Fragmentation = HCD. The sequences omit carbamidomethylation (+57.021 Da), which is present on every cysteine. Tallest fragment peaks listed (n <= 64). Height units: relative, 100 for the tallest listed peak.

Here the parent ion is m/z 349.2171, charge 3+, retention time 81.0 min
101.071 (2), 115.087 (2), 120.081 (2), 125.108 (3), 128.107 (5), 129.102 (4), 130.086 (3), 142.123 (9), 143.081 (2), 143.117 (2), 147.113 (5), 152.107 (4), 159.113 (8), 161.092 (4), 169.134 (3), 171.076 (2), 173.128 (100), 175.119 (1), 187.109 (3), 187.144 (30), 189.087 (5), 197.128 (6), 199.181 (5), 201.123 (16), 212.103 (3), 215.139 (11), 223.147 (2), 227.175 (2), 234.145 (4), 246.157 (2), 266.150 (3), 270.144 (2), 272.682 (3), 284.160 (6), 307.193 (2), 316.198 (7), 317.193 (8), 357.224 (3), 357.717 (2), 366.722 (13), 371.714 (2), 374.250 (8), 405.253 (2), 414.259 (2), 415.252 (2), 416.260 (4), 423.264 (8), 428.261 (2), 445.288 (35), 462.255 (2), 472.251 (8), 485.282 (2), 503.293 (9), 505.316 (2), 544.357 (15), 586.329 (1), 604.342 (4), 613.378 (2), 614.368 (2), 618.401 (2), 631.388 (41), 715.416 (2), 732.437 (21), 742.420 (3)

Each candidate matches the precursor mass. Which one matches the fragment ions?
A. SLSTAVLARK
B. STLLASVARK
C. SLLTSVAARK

Option: C; peptide: SLLTSVAARK. Matches (b and y ions) = 4 for A, 6 for B and 13 for C.

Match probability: 99%
Peak annotations: 115.087 -> AA-28 internal | 129.102 -> y(1)-18 | 130.086 -> y(1)-17 | 143.081 -> AA internal | 147.113 -> y(1) | 159.113 -> SV-28 internal | 161.092 -> TS-28 internal | 171.076 -> TS-18 internal | 173.128 -> a(2) | 187.109 -> SV internal | 187.144 -> LT-28 internal | 189.087 -> TS internal | 197.128 -> LT-18 internal | 199.181 -> LL-28 internal | 201.123 -> b(2) | 215.139 -> LT internal | 223.147 -> y(4)^2 | 227.175 -> LL internal | 272.682 -> y(5)^2 | 307.193 -> y(6)-18^2 | 316.198 -> y(6)^2 | 357.224 -> y(3)-17 | 357.717 -> y(7)-18^2 | 366.722 -> y(7)^2 | 374.250 -> y(3) | 414.259 -> y(8)-18^2 | 415.252 -> b(4) | 423.264 -> y(8)^2 | 428.261 -> y(4)-17 | 445.288 -> y(4) | 544.357 -> y(5) | 613.378 -> y(6)-18 | 614.368 -> y(6)-17 | 631.388 -> y(6) | 715.416 -> y(7)-17 | 732.437 -> y(7)